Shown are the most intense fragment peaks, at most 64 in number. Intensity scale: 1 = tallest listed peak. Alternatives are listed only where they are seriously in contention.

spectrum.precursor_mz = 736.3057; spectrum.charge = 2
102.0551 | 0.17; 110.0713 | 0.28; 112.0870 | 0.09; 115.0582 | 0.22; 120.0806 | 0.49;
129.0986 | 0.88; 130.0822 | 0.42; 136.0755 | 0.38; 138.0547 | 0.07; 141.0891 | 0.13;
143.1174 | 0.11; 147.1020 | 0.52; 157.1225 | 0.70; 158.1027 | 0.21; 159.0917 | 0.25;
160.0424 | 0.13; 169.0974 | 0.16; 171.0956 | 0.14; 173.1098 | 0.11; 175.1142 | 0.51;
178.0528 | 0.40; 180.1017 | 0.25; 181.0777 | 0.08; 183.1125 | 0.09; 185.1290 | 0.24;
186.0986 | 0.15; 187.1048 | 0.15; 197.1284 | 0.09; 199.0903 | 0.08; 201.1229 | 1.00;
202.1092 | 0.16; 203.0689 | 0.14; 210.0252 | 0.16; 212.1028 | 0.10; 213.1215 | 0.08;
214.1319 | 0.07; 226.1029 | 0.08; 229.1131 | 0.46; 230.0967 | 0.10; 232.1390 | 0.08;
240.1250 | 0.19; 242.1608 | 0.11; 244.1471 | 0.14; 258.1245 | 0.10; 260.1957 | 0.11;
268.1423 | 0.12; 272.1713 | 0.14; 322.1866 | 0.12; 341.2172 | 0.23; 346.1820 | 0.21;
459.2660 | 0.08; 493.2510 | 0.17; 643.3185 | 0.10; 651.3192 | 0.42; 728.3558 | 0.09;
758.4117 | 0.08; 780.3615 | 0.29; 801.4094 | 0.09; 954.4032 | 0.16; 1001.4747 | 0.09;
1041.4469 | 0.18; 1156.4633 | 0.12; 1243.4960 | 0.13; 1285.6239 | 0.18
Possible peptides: {"DLSDSC[+71.0371]EGTFGGGR": "90%"}
Mods: propionamide on C6
Monoisotopic mass: 1470.6045 Da
Error: -5.2 ppm
Backbone bonds with an ion: 9 of 13
Protein match: Serine/threonine-protein kinase WNK2 (Wnk2, Q3UH66)
Residues the ladder does not order: D1-L2, G8-T9, G13-R14
Assignments: y2 +GR = 232.1390; y4 +GG = 346.1820; y5 +F = 493.2510; y7 +GT = 651.3192; y8 +E = 780.3615; y9 +C[+71.0371] = 954.4032; y10 +S = 1041.4469; y11 +D = 1156.4633; y12 +S = 1243.4960; a2 = 201.1229; Imm-E = 102.0551; Imm-R-NH3 = 112.0870; Imm-F = 120.0806

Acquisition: Origin (species): Mus musculus. Recorded for this sample: extract: anti-Kv1.2 immunoprecipitate (CHAPS-solubilised). The peptides result from digestion with trypsin. Source instrument: Q Exactive.